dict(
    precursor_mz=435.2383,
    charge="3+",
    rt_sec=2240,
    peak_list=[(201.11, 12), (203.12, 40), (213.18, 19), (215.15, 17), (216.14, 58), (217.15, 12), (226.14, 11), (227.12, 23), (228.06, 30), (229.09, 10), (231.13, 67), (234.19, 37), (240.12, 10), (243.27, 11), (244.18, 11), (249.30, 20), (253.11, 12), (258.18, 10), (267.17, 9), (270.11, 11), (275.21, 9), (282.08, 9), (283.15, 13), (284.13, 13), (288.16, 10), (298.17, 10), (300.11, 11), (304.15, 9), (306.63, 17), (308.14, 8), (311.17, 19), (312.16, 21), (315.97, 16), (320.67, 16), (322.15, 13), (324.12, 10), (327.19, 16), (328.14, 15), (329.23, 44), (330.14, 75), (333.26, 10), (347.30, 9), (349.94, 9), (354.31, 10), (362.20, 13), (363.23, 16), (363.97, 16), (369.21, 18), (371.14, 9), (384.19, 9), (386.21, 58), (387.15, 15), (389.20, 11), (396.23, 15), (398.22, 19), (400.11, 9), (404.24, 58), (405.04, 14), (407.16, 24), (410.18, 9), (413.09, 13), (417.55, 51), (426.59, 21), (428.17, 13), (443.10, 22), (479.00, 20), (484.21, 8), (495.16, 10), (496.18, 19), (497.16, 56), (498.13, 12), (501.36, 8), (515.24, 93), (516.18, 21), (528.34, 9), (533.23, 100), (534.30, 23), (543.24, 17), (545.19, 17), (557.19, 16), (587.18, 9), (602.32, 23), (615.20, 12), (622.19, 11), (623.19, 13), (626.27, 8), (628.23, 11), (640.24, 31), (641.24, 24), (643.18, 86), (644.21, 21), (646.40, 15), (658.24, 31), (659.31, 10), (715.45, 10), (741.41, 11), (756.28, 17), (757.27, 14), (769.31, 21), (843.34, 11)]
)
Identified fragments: 533.23 is y5 | 330.14 is b3 or b6(2+) | 231.13 is b2 | 386.21 is b7(2+) | 404.24 is y4 | 203.12 is a2 | 234.19 is y2 | 658.24 is b6 | 534.30 is y5 13C | 443.10 is b4 | 557.19 is b5 | 646.40 is y6 | 405.04 is y4 13C | 659.31 is b6 13C | 347.30 is y3
Peptide call: TEVLNTLEGLSK
How sure: very likely, 90%
Could also be: none close
Mods: none
Chemical formula: C56H98N14O21
Mass error: -7.7 ppm
Intensity explained: 28%
Bond coverage: 8 of 11
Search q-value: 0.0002
From protein: High-affinity zinc uptake system protein ZnuA (znuA, O34966)
Position in protein: 280-291
Species: Bacillus subtilis

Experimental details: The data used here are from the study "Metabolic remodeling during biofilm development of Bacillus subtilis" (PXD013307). Source species: Bacillus subtilis subsp. subtilis NCIB 3610 = ATCC 6051 = DSM 10. The sample: strain: NCIB 3610; material: pellicle biofilm cells; time: 28 h. Proteins were proteolysed with trypsin. Precursor fragmentation: HCD. Low-resolution MS/MS; allow 0.5 m/z on fragment masses.